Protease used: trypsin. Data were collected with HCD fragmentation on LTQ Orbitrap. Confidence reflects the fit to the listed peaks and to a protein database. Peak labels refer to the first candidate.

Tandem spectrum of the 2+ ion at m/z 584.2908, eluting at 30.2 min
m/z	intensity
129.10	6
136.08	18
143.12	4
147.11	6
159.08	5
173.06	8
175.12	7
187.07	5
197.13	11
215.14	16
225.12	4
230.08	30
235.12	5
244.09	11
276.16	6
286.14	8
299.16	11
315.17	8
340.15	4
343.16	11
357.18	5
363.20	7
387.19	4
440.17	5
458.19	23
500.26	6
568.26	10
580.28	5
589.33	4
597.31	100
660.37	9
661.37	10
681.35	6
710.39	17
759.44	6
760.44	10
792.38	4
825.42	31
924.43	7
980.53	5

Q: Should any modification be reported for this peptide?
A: The answer is no.

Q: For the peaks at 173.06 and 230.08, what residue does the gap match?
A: The spacing comes out at 57.02. That corresponds to glycine (G), residue mass 57.02.

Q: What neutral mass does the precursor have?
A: The expression (m/z − 1.00728) × 2 evaluates to 1166.567 Da.

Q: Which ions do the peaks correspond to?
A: 175.12 (y1); 363.20 (y3); 500.26 (y4); 597.31 (y5); 299.16 (y5^2); 710.39 (y6); 825.42 (y7); 173.06 (b2); 230.08 (b3); 343.16 (b4); 458.19 (b5); 580.28 (y5-NH3); 440.17 (b5-H2O); 315.17 (a4); 235.12 (PH internal); 286.14 (GLD internal)

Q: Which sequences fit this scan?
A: DGGLDIPHSTR [almost certain]

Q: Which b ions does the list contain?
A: b2, b3, b4 and b5.